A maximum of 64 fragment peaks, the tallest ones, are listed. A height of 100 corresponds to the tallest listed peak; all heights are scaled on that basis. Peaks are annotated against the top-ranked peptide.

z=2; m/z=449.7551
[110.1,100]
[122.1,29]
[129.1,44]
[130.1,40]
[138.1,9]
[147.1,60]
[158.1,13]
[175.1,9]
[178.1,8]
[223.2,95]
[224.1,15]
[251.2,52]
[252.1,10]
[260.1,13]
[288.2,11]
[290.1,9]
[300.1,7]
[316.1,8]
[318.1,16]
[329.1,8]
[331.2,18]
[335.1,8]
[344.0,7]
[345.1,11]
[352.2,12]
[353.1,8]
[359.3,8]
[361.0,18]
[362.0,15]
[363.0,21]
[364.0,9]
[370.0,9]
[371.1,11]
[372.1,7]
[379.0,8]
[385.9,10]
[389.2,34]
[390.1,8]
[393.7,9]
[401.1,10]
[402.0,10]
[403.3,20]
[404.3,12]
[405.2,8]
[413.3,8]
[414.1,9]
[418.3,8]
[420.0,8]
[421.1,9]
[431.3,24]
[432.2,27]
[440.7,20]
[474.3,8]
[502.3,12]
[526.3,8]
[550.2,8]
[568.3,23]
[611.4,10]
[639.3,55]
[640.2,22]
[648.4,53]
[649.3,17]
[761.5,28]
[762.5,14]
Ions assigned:
129.1	y1-18
147.1	y1
223.2	a2
251.2	b2
260.1	y2
331.2	y3
352.2	b3
440.7	p-18^2
550.2	b5-18
568.3	b5
639.3	b6
640.2	b6+i
648.4	y6
649.3	y6+i
761.5	y7
762.5	y7+i
Top candidate: HITSEAIK
Estimated confidence: 99%
PTMs: none; Elemental formula: C39H67N11O13; Calculated monoisotopic mass: 897.4920 Da; Precursor error: +4.1 ppm; Share of listed intensity explained: 44%; Cleavages seen: 6 of 7; Protein's organism: Trypanosoma brucei; Measured neutral mass: 897.496 Da; Stretches of unproven order: S4-E5

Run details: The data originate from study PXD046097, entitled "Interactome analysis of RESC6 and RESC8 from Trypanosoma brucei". The biological source of the sample is Trypanosoma brucei. The study asks how the organizer protein RESC14 shapes protein interactions within the RNA editing substrate binding complex in Trypanosoma brucei mitochondria. RESC6 and RESC8 were TurboID-tagged in a RESC14 RNAi background, biotinylated mitochondrial proteins were pulled down with streptavidin, and the parental 29-13 cells served as the negative control. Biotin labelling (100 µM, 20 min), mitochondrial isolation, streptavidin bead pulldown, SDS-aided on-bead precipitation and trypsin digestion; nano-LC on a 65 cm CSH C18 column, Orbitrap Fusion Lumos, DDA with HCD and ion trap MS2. Conditions of this sample: strain: procyclic form 29-13; material: mitochondrial extract; extract: streptavidin pulldown of biotinylated proteins; genotype: parental (no TurboID). Protein cleavage by trypsin. Fragmentation by HCD; spectra measured on Orbitrap Fusion Lumos. Fragments were measured at unit resolution, so match them within 0.5 m/z.